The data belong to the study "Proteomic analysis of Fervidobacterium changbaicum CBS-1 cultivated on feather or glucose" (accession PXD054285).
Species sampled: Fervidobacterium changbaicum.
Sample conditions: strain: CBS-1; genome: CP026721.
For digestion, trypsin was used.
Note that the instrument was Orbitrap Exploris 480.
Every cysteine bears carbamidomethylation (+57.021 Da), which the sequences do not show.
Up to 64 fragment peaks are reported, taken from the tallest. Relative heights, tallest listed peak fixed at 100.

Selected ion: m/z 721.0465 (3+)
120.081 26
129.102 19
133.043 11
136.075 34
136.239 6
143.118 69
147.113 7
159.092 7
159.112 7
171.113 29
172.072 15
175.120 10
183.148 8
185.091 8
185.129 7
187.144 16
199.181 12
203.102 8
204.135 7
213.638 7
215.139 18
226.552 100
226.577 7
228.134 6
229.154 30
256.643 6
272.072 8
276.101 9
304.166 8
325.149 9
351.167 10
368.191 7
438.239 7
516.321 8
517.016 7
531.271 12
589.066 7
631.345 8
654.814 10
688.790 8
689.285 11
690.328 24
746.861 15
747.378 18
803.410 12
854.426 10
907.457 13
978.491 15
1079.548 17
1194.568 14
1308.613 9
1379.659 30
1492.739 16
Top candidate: GIGNLTIIANDTAFEDRGVGK (prob. 99%)
Chemical formula: C93H153N27O32
Precursor mass error: +0.1 ppm
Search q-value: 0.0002
From protein: Acetate CoA-transferase subunit alpha (CBS1_00055, A0ABX5QPI7)
Position in protein: 41-61
Taxon: Fervidobacterium changbaicum
Residues the ladder does not order: G1-I2, N4-T6, F14-E15, R17-V19
Fragment matches: 143.118 (a2+) | 1379.659 (y13+) | 171.113 (b2+) | 120.081 (F immonium) | 690.328 (y13++) | 129.102 (y1-H2O+) | 215.139 (int LT) | 1079.548 (y10+) | 187.144 (int LT-CO) | 1492.739 (y14+) | 172.072 (int GN) | 746.861 (y14++) | 978.491 (y9+) | 1194.568 (y11+) | 907.457 (y8+) | 531.271 (y10-H2O++) | 803.410 (y15++) | 654.814 (y12++) | 1308.613 (y12+) | 325.149 (b4-NH3+) | 631.345 (y6+) | 516.321 (y5+) | 185.129 (int IA) | 204.135 (y2+) | 438.239 (b5-NH3+) | 147.113 (y1+) | 228.134 (b3+)